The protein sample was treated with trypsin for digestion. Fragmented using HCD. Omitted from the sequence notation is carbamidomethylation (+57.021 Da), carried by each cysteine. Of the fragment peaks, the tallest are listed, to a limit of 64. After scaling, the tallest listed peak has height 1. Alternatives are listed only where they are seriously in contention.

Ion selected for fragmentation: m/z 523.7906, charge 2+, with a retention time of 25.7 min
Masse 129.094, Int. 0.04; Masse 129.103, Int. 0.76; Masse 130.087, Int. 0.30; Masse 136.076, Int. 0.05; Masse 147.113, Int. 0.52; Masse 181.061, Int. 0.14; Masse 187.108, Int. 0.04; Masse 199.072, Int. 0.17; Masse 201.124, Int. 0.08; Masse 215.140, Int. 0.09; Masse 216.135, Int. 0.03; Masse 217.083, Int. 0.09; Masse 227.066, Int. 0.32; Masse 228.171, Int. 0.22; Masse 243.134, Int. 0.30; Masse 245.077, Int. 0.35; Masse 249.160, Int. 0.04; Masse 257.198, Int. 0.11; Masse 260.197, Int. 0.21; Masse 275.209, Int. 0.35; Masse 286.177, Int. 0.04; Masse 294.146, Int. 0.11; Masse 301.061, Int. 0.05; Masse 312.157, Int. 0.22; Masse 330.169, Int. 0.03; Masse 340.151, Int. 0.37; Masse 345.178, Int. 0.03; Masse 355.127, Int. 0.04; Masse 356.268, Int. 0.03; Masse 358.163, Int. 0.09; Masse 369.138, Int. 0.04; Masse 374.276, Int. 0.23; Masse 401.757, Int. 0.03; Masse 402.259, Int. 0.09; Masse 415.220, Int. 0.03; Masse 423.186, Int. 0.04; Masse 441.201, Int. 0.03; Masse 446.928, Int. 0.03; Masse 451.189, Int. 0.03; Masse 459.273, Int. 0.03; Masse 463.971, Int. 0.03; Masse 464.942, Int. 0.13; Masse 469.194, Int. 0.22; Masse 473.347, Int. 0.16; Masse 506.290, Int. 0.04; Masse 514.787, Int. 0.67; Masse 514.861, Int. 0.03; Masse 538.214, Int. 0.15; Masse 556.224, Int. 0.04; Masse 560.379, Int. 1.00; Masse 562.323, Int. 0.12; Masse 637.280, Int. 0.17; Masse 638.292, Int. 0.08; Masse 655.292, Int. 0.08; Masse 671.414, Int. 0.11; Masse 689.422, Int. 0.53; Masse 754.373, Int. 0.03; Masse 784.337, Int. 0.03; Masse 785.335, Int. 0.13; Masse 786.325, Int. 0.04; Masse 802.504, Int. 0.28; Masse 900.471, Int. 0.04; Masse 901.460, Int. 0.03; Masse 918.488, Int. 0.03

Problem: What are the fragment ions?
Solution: 147.113 y1 +K; 275.209 y2 +K; 374.276 y3 +V; 473.347 y4 +V; 560.379 y5 +S; 689.422 y6 +E; 802.504 y7 +L; 401.757 y7(2+); 459.273 y8(2+) +D; 245.077 b2 +ED; 358.163 b3 +L; 900.471 b8; 129.103 y1-H2O; 130.087 y1-NH3; 257.198 y2-H2O; 356.268 y3-H2O; 671.414 y6-H2O; 227.066 b2-H2O; 340.151 b3-H2O; 469.194 b4-H2O; 556.224 b5-H2O; 655.292 b6-H2O; 217.083 a2; 330.169 a3; 514.787 precursor-H2O(2+); 187.108 internal-SV; 215.140 internal-LE-CO; 228.171 internal-VK; 243.134 internal-LE; 286.177 internal-SVV; 415.220 internal-ESVV

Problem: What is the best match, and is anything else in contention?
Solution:
1. EDLESVVKK 99%

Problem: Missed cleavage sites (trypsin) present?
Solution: Yes; the enzyme missed 1, after K8.

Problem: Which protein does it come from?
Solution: Rab proteins geranylgeranyltransferase component A 2 (CHML, P26374), residues 520 to 528.